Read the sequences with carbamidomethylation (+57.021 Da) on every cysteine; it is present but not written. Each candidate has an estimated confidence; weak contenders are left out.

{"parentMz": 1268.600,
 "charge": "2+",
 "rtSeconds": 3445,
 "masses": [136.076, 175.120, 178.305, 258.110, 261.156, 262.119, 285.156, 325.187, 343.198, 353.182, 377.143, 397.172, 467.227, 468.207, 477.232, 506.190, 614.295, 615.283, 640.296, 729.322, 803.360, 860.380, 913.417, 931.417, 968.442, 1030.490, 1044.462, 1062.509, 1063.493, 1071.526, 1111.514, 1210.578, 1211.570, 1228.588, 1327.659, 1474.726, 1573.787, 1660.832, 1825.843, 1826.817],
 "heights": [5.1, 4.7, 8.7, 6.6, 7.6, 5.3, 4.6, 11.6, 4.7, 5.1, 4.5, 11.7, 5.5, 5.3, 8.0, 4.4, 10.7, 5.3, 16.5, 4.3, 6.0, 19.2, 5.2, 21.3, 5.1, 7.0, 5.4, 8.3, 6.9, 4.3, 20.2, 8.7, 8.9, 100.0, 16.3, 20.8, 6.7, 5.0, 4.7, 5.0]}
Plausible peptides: unidentified

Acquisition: Protease for the digest: trypsin. Recorded with HCD fragmentation (instrument: Orbitrap Fusion Lumos).